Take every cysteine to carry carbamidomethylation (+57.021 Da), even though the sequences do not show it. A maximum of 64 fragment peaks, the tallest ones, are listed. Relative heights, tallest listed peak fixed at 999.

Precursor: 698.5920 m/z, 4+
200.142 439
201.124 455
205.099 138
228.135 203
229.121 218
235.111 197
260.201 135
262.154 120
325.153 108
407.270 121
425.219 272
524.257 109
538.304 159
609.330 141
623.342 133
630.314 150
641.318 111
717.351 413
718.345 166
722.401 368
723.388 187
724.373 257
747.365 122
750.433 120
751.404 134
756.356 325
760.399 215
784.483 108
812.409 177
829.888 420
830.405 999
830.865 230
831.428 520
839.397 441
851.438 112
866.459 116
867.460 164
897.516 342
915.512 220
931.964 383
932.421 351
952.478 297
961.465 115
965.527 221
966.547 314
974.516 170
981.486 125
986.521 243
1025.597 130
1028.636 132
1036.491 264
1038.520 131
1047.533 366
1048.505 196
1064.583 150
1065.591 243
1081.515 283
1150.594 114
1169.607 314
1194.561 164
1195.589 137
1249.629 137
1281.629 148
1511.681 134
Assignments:
260.201 y2
407.270 y3
623.342 y5
760.399 y6
831.428 y7
1047.533 y9
524.257 y9^2
1194.561 y10
1281.629 y11
641.318 y11^2
1511.681 y13
829.888 y14^2
1081.515 y19^2
201.124 b2
630.314 b6
717.351 b7
986.521 b10
812.409 b8-H2O
Candidate: ISDKDASIVGFFDDSFSEAHSEFLK
ID confidence: 99%
Mods: none
Theoretical neutral mass: 2790.3025 Da
Cleavages seen: 14 of 24
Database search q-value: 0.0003

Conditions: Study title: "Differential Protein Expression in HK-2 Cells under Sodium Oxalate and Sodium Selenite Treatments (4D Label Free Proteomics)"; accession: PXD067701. This one is from Homo sapiens. Conditions of this sample: strain: HK-2; material: cells. The protease here was trypsin. Data were collected with HCD fragmentation on Q Exactive.